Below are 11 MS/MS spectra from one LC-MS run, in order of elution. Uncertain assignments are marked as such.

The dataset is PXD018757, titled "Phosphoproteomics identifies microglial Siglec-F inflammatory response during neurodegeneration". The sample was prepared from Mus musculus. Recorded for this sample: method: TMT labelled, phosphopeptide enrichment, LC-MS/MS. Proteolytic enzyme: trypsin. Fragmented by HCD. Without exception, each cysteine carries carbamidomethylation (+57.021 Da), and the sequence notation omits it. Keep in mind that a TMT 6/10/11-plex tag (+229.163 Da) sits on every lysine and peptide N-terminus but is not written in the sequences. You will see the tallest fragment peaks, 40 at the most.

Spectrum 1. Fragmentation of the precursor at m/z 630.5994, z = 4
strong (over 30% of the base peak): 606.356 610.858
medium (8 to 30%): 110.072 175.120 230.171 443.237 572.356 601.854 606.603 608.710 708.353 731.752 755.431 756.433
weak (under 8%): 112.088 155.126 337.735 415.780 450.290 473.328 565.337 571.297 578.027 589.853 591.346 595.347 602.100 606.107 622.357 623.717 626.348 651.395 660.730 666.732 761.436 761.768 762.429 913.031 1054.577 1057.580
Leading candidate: SKVGS[Phospho]TENIKHQPGGGR
Probability correct: 90%
Not ruled out: SKVGST[Phospho]ENIKHQPGGGR, probability 5%
These differ only in where the modification sits.
Bond coverage: 7 of 16 | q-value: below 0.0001 | Organism: Mus musculus
Assigned peaks, assuming the first: 443.237 (y5) | 230.171 (tag ion) | 708.353 (y7) | 175.120 (y1) | 110.072 (immonium H) | 622.357 (b8-H3PO4^2) | 112.088 (immonium R-NH3) | 450.290 (b5-H3PO4^2) | 337.735 (b2^2) | 571.297 (y6) | 626.348 (parent-NH3^4) | 606.107 (parent-H3PO4^4) | 589.853 (y9^2) | 565.337 (b7-H3PO4^2) | 415.780 (b4^2)

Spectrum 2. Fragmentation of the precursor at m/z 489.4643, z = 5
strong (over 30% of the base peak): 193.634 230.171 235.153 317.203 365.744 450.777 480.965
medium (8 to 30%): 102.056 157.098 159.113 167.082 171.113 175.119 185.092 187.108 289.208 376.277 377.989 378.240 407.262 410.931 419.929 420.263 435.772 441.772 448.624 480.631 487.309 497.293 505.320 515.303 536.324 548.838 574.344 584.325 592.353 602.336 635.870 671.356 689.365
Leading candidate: SPTSSVATPSSTIST[Phospho]PTKR
Probability correct: 80%
Not ruled out: SPTSSVATPSSTIS[Phospho]TPTKR, probability 5%
These differ only in where the modification sits.
Organism: Mus musculus
Assigned peaks, assuming the first: 317.203 (b1) | 365.744 (y4^2) | 230.171 (tag ion) | 450.777 (y6-H3PO4^2) | 689.365 (b5) | 159.113 (int(SV-CO)) | 671.356 (b5-H2O) | 515.303 (b3) | 157.098 (int(PS-CO)) | 574.344 (a4) | 602.336 (b4) | 407.262 (y5-H3PO4^2) | 175.119 (y1) | 487.309 (a3) | 497.293 (b3-H2O) | 289.208 (a1) | 584.325 (b4-H2O) | 171.113 (int(VA)) | 187.108 (int(SV)) | 185.092 (int(PS)) | 167.082 (int(PS-H2O))

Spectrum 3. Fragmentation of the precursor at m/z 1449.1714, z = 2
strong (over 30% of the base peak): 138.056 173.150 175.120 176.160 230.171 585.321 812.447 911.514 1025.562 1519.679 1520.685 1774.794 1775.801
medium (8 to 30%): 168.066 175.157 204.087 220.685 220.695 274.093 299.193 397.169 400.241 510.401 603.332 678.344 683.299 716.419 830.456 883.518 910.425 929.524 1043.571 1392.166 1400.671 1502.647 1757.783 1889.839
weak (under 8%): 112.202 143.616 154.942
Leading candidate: S[Phospho]TGQLNVNPGTPGSGGGGGGSGNTTTAER
Probability correct: 90%
Bond coverage: 7 of 28 | Organism: Mus musculus
Assigned peaks: 230.171 (tag ion) | 1775.801 (y21 iso1) | 1520.685 (y18 iso1) | 175.120 (y1) | 1519.679 (y18) | 812.447 (b6-H3PO4) | 1025.562 (b8-H3PO4) | 1774.794 (y21) | 911.514 (b7-H3PO4) | 585.321 (b4-H3PO4) | 683.299 (b4) | 400.241 (b2-H3PO4) | 678.344 (y6) | 1502.647 (y18-NH3) | 397.169 (b1) | 1757.783 (y21-NH3) | 910.425 (b6)

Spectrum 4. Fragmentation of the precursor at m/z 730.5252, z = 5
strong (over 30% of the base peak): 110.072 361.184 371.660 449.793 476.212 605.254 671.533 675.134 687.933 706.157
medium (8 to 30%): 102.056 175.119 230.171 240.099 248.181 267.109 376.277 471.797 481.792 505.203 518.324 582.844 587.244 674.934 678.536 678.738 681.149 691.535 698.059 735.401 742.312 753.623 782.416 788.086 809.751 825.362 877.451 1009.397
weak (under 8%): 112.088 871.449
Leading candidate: M[Oxidation]KLDHELS[Phospho]LDRESEAGTGSS[Phospho]EHEDGER
Probability correct: 10%
Not ruled out: M[Oxidation]KLDHELSLDRES[Phospho]EAGTGSS[Phospho]EHEDGER, probability 5%; M[Oxidation]KLDHELS[Phospho]LDRESEAGTGS[Phospho]SEHEDGER, probability 5%; M[Oxidation]KLDHELSLDRES[Phospho]EAGTGS[Phospho]SEHEDGER, probability 5%
These differ only in where the modification sits.
Assigned peaks, assuming the first: 110.072 (immonium H) | 605.254 (y5) | 361.184 (y3) | 371.660 (y6^2) | 476.212 (y4) | 175.119 (y1) | 230.171 (tag ion) | 102.056 (immonium E) | 742.312 (y6) | 481.792 (b4^2) | 587.244 (y5-H2O) | 112.088 (immonium R-NH3)

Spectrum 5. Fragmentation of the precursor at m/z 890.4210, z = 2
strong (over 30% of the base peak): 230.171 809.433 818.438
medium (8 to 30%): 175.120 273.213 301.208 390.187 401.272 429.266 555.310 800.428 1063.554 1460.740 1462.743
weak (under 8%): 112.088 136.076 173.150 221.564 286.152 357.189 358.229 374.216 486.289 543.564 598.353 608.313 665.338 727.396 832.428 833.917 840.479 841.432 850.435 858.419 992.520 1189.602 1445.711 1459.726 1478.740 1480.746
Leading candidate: AGAGS[Phospho]ATLSM[Oxidation]AYAGAR
Probability correct: 70%
Not ruled out: AGAGSAT[Phospho]LSM[Oxidation]AYAGAR, probability 20%
These differ only in where the modification sits.
Organism: Mus musculus
Assigned peaks, assuming the first: 230.171 (tag ion) | 175.120 (y1) | 301.208 (b1) | 273.213 (a1) | 555.310 (b5-H3PO4) | 1063.554 (y11-CH4SO) | 429.266 (b3) | 401.272 (a3) | 841.432 (parent-H3PO4^2) | 727.396 (b7-H3PO4) | 840.479 (b8-H3PO4) | 608.313 (y6) | 992.520 (y10-CH4SO) | 374.216 (y4) | 357.189 (y4-NH3) | 136.076 (immonium Y) | 358.229 (b2) | 112.088 (immonium R-NH3) | 286.152 (y3-NH3) | 486.289 (b4) | 858.419 (parent-CH4SO^2)

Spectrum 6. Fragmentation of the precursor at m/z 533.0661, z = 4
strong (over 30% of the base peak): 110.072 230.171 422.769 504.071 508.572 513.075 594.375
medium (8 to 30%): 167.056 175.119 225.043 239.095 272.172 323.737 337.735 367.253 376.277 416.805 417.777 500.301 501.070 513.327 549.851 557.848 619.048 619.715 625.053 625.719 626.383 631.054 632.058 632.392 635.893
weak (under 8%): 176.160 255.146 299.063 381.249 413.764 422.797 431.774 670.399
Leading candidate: KSST[Phospho]PEEVKK
Probability correct: 98%
Bond coverage: 5 of 9 | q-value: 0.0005 | Organism: Mus musculus
Assigned peaks: 422.769 (b4-H3PO4^2) | 230.171 (tag ion) | 594.375 (y6^2) | 508.572 (parent-H3PO4^4) | 376.277 (y1) | 635.893 (y7-H3PO4^2) | 337.735 (b2^2) | 416.805 (y3^2) | 381.249 (b3^2)

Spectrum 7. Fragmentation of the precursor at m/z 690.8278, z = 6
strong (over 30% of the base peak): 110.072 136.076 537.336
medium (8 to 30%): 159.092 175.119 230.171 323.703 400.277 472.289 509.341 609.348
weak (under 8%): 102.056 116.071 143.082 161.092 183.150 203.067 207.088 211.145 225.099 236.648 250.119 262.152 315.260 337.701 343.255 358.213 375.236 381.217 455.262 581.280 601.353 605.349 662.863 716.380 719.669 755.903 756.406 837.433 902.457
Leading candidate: IGHHSTS[Phospho]DDSSAYRSVDEVNYWDKQDHPISR
Probability correct: 40%
Not ruled out: IGHHST[Phospho]SDDSSAYRSVDEVNYWDKQDHPISR, probability 20%; IGHHSTSDDSSAYRS[Phospho]VDEVNYWDKQDHPISR, probability 10%; IGHHSTSDDS[Phospho]SAYRSVDEVNYWDKQDHPISR, probability 10%
These differ only in where the modification sits.
Assigned peaks, assuming the first: 110.072 (immonium H) | 537.336 (b3) | 136.076 (immonium Y) | 472.289 (y4) | 609.348 (y5) | 230.171 (tag ion) | 509.341 (a3) | 400.277 (b2) | 159.092 (immonium W) | 175.119 (y1) | 343.255 (b1) | 662.863 (y9^2) | 716.380 (int(DKQD)) | 601.353 (int(DKQ)) | 315.260 (a1) | 337.701 (b4^2) | 183.150 (int(PI-CO)) | 225.099 (int(HS)) | 756.406 (y10^2 iso1) | 262.152 (y2) | 375.236 (y3) | 837.433 (y11^2) | 605.349 (y8^2) | 381.217 (b5^2) | 102.056 (immonium E) | 755.903 (y10^2) | 358.213 (y3-NH3) | 236.648 (y4^2) | 455.262 (y4-NH3) | 581.280 (b9-H3PO4^2) | 207.088 (int(HS-H2O)) | 211.145 (int(PI)) | 203.067 (int(DS))

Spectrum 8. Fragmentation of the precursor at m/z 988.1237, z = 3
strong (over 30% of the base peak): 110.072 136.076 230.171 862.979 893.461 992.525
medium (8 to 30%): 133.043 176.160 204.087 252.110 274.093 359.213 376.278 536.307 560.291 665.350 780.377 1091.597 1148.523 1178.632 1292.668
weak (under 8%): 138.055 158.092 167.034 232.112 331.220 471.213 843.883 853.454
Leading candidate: ESNS[Phospho]NQCVYAAHNSVVIDECK
Probability correct: 55%
Not ruled out: ESNSNQCVY[Phospho]AAHNSVVIDECK, probability 35%; ES[Phospho]NSNQCVYAAHNSVVIDECK, probability 10%
These differ only in where the modification sits.
Assigned peaks, assuming the first: 110.072 (immonium H) | 230.171 (tag ion) | 136.076 (immonium Y) | 992.525 (y6) | 893.461 (y5) | 665.350 (y3) | 780.377 (y4) | 252.110 (int(HN)) | 376.278 (y1) | 1292.668 (y9) | 133.043 (immonium C(cam)) | 536.307 (y2) | 1178.632 (y8) | 359.213 (b1) | 560.291 (b3) | 1091.597 (y7) | 331.220 (a1) | 843.883 (b13-H3PO4^2)

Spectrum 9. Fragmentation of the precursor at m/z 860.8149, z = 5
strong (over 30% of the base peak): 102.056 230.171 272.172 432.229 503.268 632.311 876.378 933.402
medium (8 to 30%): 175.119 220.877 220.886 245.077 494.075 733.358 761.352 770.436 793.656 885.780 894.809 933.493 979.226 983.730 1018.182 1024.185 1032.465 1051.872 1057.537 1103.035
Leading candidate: SDAEEDGVTGSQDEEDSKPKAEEDEILNRS[Phospho]PR
Probability correct: 80%
Assigned peaks: 933.402 (b7) | 632.311 (b4) | 272.172 (y2) | 876.378 (b6) | 230.171 (tag ion) | 102.056 (immonium E) | 503.268 (b3) | 432.229 (b2) | 1032.465 (b8) | 761.352 (b5) | 175.119 (y1) | 733.358 (a5) | 245.077 (int(ED))

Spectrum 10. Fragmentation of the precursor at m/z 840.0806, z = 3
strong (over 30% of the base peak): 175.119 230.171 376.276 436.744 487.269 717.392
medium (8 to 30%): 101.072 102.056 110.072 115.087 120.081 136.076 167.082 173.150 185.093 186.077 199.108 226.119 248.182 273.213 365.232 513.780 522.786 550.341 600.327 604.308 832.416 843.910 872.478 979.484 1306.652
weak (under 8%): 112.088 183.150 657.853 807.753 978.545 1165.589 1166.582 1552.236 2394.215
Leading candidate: RGTGGVDTAAT[Phospho]GSVFDISNLDR
Probability correct: 80%
Not ruled out: RGTGGVDTAATGS[Phospho]VFDISNLDR, probability 10%
These differ only in where the modification sits.
Organism: Mus musculus
Assigned peaks, assuming the first: 436.744 (b7^2) | 230.171 (tag ion) | 175.119 (y1) | 717.392 (y6) | 487.269 (b8^2) | 872.478 (b7) | 120.081 (immonium F) | 522.786 (b9^2) | 979.484 (y8) | 843.910 (b15^2) | 832.416 (y7) | 604.308 (y5) | 513.780 (b9-H2O^2) | 1166.582 (y10 iso1) | 1165.589 (y10) | 112.088 (immonium R-NH3)

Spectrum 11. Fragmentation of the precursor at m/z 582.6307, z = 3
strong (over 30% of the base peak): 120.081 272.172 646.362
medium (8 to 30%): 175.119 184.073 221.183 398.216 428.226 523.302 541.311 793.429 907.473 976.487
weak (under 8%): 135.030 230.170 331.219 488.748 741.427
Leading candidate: TLSDFNSLISS[Phospho]PR
Probability correct: 90%
Not ruled out: TLSDFNSLIS[Phospho]SPR, probability 5%
These differ only in where the modification sits.
Bond coverage: 6 of 12 | Organism: Mus musculus
Assigned peaks, assuming the first: 646.362 (b4) | 120.081 (immonium F) | 272.172 (y2) | 428.226 (y4-H3PO4) | 541.311 (y5-H3PO4) | 793.429 (b5) | 175.119 (y1) | 907.473 (b6) | 976.487 (b7-H2O) | 230.170 (tag ion) | 741.427 (y7-H3PO4) | 331.219 (b1)